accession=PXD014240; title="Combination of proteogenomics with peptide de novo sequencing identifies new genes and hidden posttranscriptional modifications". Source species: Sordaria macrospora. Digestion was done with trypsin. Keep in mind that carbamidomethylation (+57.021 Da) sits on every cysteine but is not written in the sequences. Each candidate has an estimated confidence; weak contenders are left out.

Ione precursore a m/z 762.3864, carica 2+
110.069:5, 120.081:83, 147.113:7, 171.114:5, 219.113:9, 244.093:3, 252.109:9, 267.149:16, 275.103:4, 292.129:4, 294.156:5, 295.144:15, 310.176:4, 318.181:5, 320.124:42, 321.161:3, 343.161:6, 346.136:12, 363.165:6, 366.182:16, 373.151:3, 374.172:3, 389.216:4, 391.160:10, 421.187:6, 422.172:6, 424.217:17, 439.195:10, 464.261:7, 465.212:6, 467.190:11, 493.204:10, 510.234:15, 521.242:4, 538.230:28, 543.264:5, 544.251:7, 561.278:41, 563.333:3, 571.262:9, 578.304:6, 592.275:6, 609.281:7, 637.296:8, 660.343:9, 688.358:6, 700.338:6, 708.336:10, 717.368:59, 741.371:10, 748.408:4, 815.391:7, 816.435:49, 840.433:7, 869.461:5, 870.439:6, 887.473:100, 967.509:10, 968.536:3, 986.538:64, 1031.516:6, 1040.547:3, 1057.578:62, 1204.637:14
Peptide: GDFFAVAVGVHNYK (0.99)
Modified residues: none
Calculated mass: 1522.7569 Da
Precursor mass error: +0.9 ppm
Bonds covered: 11 of 13
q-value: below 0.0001
Protein match: Fruit body lectin homologue (tap1, Q50IV4)
Protein positions: 61-74
Annotated peaks:
ion	m/z
H immonium	110.069
F immonium	120.081
y1	147.113
AV internal	171.114
FA internal	219.113
HN internal	252.109
FF-CO internal	267.149
a3	292.129
GVH internal	294.156
FF internal	295.144
y2	310.176
FAV internal	318.181
b3	320.124
FFA internal	366.182
FAVA internal	389.216
y3	424.217
a4	439.195
b4	467.190
a5	510.234
b5	538.230
y4-H2O	543.264
y4-NH3	544.251
y4	561.278
b6	637.296
y5	660.343
y6-NH3	700.338
b7	708.336
y6	717.368
y7	816.435
y8-NH3	870.439
y8	887.473
y9	986.538
y10-NH3	1040.547
y10	1057.578
y11	1204.637